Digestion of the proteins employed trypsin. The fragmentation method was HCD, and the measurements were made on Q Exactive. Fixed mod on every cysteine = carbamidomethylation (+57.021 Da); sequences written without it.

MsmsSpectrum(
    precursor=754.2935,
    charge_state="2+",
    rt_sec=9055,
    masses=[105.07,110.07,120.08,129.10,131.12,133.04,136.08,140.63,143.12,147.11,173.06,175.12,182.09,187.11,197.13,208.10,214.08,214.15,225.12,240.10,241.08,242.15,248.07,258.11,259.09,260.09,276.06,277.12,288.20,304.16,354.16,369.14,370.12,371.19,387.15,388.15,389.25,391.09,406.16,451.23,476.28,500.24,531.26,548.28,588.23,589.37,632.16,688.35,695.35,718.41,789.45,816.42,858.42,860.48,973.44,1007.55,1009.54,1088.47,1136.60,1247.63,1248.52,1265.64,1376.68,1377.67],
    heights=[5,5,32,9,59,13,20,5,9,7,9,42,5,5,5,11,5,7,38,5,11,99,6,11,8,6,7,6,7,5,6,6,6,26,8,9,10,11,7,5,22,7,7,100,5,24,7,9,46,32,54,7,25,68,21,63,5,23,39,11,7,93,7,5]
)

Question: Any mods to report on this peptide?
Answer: No reportable modification.

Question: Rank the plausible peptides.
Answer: DGSCDDYFPFER (0.99)

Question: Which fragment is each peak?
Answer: y1 +R = 175.12; y2 +E = 304.16; y3 +F = 451.23; y4 +P = 548.28; y5 +F = 695.35; y6 +Y = 858.42; y7 +D = 973.44; y8 +D = 1088.47; b2 +DG = 173.06; b3 +S = 260.09; y4-17 = 531.26; b6-18 = 632.16; int(CDD) = 391.09; Imm-F = 120.08; Imm-C(cam) = 133.04; Imm-Y = 136.08
Likely co-fragmented peptide: LQEEFAAELSTLR, charge 2, m/z 753.89; its peaks: b2 = 242.15; y2 = 288.20; b3 = 371.19; y3 = 389.25; y4 = 476.28; b4 = 500.24; y5 = 589.37; y6 = 718.41; y7 = 789.45; y8 = 860.48; y9 = 1007.55; y10 = 1136.60; y11 = 1265.64